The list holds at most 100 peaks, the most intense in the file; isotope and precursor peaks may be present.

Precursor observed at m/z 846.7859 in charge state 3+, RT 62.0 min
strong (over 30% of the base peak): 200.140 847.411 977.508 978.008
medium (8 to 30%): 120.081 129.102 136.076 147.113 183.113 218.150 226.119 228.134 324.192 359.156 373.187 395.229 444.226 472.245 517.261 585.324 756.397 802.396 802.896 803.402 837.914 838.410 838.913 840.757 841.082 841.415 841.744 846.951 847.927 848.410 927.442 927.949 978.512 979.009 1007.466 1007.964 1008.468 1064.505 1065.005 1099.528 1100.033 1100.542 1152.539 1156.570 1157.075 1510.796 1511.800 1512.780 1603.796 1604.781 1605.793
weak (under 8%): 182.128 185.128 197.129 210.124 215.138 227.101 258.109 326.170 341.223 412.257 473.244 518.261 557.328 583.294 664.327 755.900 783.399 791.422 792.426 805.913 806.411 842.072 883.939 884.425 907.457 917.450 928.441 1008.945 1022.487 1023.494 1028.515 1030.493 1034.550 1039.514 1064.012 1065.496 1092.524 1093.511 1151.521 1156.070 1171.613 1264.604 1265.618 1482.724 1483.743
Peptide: ITEQLPQFAPLEASYAAHVPEVK (probable, 90%)
Theoretical neutral mass: 2537.3166 Da; Cleavages seen: 7 of 22; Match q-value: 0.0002; Neutral mass: 2537.336 Da
Peaks accounted for: y18++ iso1 978.008, y18++ 977.508, y18++ iso2 978.512, y14 1510.796, b4 472.245, y14 iso1 1511.800, int PQFA 444.226, int PQF 373.187, Imm-Y 136.076, int TEQ 359.156, y1 147.113, Imm-F 120.081, y1-H2O 129.102, b5 585.324, y18++ iso3 979.009, y14++ iso1 756.397, b2 215.138, a5 557.328, b3-H2O 326.170, b7-H2O 792.426, y14++ 755.900, y15++ 791.422, b2-H2O 197.129, y11 1171.613, b4 iso1 473.244
Looks chimeric with: QVLALC[+57.0215]SYPELLEDDKFPSDAK/3 at m/z 846.75, with y2 218.150, b2 228.134, b4 412.257, y5 517.261, y6 664.327, y8 907.457, y10 1151.521, y11 1264.604, y14 1603.796

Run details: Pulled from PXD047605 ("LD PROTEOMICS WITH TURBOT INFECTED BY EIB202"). Species of origin: Scophthalmus maximus. Recorded for this sample: material: liver lipid droplets; time: 48 hours post-injection; treatment: PBS injection (control). The protease used was trypsin. The peptide ions were fragmented by HCD; the mass spectrometer was Q Exactive HF.